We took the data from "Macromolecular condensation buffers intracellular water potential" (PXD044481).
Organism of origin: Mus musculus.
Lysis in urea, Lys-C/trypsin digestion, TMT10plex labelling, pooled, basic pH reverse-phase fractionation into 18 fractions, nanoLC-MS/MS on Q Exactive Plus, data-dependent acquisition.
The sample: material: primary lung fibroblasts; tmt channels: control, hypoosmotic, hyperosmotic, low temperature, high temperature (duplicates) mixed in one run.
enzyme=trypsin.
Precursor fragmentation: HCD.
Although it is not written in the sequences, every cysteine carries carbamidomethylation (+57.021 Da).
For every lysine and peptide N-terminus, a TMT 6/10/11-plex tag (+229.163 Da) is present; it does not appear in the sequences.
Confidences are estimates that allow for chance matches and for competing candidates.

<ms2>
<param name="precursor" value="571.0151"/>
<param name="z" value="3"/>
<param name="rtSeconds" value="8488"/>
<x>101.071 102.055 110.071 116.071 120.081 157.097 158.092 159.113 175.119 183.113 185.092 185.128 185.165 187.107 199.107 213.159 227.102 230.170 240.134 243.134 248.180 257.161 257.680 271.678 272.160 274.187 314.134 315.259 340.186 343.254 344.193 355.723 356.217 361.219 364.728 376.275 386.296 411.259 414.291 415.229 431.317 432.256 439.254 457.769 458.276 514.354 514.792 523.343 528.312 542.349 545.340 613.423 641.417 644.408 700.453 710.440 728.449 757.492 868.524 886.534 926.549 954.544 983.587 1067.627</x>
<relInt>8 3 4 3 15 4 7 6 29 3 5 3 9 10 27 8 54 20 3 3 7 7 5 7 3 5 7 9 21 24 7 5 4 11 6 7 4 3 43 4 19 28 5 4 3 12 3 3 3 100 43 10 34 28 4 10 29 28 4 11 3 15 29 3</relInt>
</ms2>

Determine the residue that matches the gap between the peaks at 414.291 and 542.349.
The spacing of 128.058 matches glutamine (Q), whose residue mass is 128.059.

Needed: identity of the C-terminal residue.
Arginine [R].

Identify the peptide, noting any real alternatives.
LAQVSPELVLASVR, 99%

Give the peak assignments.
ion	m/z
Q immonium	101.071
E immonium	102.055
int. SP-CO	157.097
y1-NH3	158.092
int. VS-CO	159.113
y1	175.119
int. SP	185.092
int. LA	185.128
int. LV-CO	185.165
int. VS	187.107
int. PE-CO	199.107
int. LV	213.159
int. PE	227.102
cleaved tag	230.170
int. EL	243.134
y2-NH3	257.161
int. LAS	272.160
y2	274.187
int. SPE	314.134
a1	315.259
int. PEL	340.186
b1	343.254
y3-NH3	344.193
y3	361.219
a2	386.296
b2	414.291
y4-NH3	415.229
y4	432.256
int. PELV	439.254
a3	514.354
y5-NH3	528.312
b3	542.349
y5	545.340
a4	613.423
b4	641.417
y6	644.408
a5	700.453
b5-H2O	710.440
b5	728.449
y7	757.492
y8-H2O	868.524
y8	886.534
a7	926.549
b7	954.544
y9	983.587
b8	1067.627

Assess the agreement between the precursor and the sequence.
Computed m/z 571.0154, giving -0.5 ppm error.